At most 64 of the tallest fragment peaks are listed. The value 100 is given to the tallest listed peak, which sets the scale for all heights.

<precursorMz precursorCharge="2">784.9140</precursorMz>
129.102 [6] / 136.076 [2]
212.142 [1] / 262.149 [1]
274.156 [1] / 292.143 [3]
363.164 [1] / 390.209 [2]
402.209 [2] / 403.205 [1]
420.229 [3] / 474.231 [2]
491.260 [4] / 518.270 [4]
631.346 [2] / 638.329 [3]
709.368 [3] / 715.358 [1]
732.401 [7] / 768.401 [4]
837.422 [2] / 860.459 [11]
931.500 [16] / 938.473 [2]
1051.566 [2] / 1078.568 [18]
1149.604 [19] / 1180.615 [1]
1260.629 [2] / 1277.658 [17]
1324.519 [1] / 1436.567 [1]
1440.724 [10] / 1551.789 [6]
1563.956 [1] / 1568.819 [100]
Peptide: KYQAFAQTLQQSR (confidence 0.99)
Mods: none; Formula: C69H109N21O21; Calculated monoisotopic mass: 1567.8107 Da; Error: +1.8 ppm; Intensity explained: 90%; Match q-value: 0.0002; Order taken from the database: S12-R13
Peak identities:
imm Y: 136.076
y2+: 262.149
b2-H2O+: 274.156
int YQA: 363.164
y3+: 390.209
b3-H2O+: 402.209
b3-NH3+: 403.205
b3+: 420.229
b4-NH3+: 474.231
b4+: 491.260
y4+: 518.270
y5+: 631.346
b5+: 638.329
b6+: 709.368
y6+: 732.401
b7+: 837.422
y7+: 860.459
y8+: 931.500
b8+: 938.473
b9+: 1051.566
y9+: 1078.568
y10+: 1149.604
y11-NH3+: 1260.629
y11+: 1277.658
y12+: 1440.724
precursor+: 1568.819

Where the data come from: Derived from Cucumis melo var. momordica. Phloem sap EVs purified, processed by automated SP3 on carboxylate magnetic beads, trypsin digested; nanoLC C18 60 min gradient on TripleTOF 6600plus, data-dependent acquisition. Protease: trypsin. Recorded on TripleTOF 5600.